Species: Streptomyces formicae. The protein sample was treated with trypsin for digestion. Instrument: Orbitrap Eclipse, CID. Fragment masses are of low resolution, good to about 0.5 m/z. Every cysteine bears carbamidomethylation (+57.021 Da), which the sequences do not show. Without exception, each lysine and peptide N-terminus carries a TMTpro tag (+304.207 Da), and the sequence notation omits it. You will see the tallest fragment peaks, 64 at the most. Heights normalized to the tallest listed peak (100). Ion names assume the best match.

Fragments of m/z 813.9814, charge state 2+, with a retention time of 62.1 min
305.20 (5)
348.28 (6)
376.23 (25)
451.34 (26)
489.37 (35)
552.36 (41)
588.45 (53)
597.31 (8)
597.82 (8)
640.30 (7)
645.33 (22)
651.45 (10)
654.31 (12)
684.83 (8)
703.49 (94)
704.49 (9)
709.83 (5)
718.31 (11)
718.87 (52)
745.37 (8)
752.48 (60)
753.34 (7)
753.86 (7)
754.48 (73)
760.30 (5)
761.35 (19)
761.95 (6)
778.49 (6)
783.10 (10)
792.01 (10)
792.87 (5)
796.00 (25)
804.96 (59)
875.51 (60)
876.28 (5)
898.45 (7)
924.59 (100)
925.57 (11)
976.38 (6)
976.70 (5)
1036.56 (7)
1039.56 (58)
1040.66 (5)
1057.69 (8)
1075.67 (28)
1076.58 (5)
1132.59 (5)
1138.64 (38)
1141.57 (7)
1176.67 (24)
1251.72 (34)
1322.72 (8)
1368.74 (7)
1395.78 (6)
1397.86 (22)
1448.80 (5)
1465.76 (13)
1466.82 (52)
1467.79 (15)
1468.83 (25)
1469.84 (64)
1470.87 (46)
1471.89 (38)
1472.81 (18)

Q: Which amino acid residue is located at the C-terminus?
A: K, lysine.

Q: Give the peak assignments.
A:
451.34  y1 +K
552.36  y2 +T
651.45  y3 +V
752.48  y4 +T
924.59  y6 +GD
1039.56  y7 +D
1138.64  y8 +V
1251.72  y9 +L
376.23  b1 +A
489.37  b2 +L
588.45  b3 +V
703.49  b4 +D
875.51  b6 +GD
976.70  b7 +T
1075.67  b8 +V
1176.67  b9 +T
1057.69  b8-H2O
348.28  a1
804.96  prec-H2O++
704.49  b4 M+1
753.34  y4 M+1
925.57  y6 M+1
1040.66  y7 M+1
1076.58  b8 M+1

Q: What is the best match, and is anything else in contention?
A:
1) ALVDGDTVTK: 99%

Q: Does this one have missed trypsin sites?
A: No site was missed.

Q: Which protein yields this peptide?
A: Cation transporter (KY5_3189c, A0A291Q9N6), residues 233 to 242.